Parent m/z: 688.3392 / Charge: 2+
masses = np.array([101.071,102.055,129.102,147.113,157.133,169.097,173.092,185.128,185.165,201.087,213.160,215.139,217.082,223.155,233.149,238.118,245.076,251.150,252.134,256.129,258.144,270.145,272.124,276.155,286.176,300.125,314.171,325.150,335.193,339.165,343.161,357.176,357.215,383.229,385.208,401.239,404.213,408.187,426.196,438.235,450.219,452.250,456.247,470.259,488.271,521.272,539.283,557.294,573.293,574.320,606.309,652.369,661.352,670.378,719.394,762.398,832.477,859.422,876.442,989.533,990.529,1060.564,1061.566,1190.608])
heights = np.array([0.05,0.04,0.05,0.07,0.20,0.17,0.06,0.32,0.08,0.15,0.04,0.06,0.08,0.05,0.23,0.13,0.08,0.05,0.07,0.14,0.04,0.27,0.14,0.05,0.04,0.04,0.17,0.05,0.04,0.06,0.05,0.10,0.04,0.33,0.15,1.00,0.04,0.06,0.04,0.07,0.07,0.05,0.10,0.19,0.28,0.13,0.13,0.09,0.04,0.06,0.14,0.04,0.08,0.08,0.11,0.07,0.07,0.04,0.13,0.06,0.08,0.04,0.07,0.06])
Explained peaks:
y1	147.11
y3	335.19
y4	450.22
y6	606.31
y7	719.39
y8	832.48
b2	245.08
y1-H2O	129.10
y11-H2O^2	557.29
a2	217.08
imm. Q	101.07
imm. E	102.06
Putative peptide: DENGQLLGVDTSK (very likely)
Mods: none; Theoretical neutral mass: 1374.6627 Da; Error: +0.8 ppm; Share of listed intensity explained: 12%; Bond coverage: 7 of 12; Observed mass: 1374.664 Da; Order not shown by the fragments: D1-E2, N3-Q5, G8-V9, T11-S12
Another precursor seems to contribute: IAEALNTSGLQEK (2+, m/z 687.37): b2 185.13, y2 276.16, b3 314.17, b4 385.21, y3 404.21, y5 574.32, y6 661.35, y7 762.40, y8 876.44, y9 989.53, y10 1060.56

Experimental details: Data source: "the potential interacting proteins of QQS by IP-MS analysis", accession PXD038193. The sample under study is from Arabidopsis thaliana. Experimental condition: material: anthers; time: flower stage 12-15; genotype: QQS overexpression (35S:QQS-Flag); extract: anti-FLAG immunoprecipitation. The digesting enzyme was trypsin. Fragment spectra were generated by HCD and measured on LTQ.